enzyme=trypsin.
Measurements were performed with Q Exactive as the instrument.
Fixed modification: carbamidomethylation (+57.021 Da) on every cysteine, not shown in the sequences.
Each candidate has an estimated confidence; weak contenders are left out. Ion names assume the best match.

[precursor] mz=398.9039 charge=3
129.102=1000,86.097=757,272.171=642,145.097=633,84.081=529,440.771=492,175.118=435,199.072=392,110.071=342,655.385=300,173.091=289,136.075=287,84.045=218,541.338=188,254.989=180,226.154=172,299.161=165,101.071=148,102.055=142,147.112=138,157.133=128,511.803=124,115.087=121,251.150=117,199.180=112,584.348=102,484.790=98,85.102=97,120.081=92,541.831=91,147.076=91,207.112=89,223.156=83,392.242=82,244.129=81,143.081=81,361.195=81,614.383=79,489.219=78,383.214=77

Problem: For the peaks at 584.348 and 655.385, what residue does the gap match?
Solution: Peak-to-peak difference 71.037; matches alanine (A), residue mass 71.037.

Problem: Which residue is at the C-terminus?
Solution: Arginine, R.

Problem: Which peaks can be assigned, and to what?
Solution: {"145.097": "a2", "84.081": "imm K-17", "440.771": "y9(2+)", "175.118": "y1", "655.385": "y7", "173.091": "b2", "511.803": "y11(2+)", "584.348": "y6", "392.242": "y8(2+)", "244.129": "b3", "383.214": "b9(2+)"}

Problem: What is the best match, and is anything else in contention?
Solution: TAAAPKAGPGVVR
P(correct): 0.99

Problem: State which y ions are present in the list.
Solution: y1, y6, y7, y8, y9 and y11.